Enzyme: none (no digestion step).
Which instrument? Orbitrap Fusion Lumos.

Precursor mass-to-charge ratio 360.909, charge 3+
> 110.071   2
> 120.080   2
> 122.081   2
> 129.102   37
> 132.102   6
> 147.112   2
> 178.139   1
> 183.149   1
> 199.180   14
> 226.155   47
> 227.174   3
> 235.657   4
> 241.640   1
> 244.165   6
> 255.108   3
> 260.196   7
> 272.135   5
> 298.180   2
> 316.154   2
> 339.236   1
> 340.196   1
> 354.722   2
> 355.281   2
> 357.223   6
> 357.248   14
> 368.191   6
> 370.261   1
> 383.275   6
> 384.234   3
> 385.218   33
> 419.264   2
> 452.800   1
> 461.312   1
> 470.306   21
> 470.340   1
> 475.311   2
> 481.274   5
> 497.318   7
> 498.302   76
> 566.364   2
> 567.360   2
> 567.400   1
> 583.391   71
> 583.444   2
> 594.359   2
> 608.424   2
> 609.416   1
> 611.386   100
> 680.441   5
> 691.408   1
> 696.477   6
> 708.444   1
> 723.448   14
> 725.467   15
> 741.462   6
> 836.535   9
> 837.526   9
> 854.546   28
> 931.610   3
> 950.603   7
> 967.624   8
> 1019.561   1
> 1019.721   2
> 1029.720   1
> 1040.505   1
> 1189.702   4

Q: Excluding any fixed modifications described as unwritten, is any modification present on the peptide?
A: Nope.

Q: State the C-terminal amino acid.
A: L/I, that is, leucine or isoleucine.

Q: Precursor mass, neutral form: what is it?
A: It is 1079.705 Da, since (m/z − 1.00728) × 3 gives that value.

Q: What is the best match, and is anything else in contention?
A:
- LLDRILPKL - 99%

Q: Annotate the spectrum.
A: 611.386 b5, 498.302 b4, 583.391 a5, 226.155 int. PK, 385.218 int. LDR, 854.546 y7, 470.306 a4, 199.180 a2, 357.248 y3, 836.535 y7-H2O, 837.526 y7-NH3, 967.624 y8, 260.196 y2, 950.603 y8-NH3, 132.102 y1, 383.275 int. RIL, 481.274 b4-NH3, 272.135 int. DR, 931.610 b8-H2O, 227.174 b2, 419.264 y7-NH3++, 594.359 b5-NH3, 475.311 b8++, 470.340 y4, 370.261 y6++, 339.236 y3-H2O

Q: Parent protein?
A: SWI/SNF-related matrix-associated actin-dependent regulator of chromatin subfamily A member 2 (SMARCA2, P51531, Homo sapiens), residues 1054 to 1062 (not unique: other genes encoding it, 1).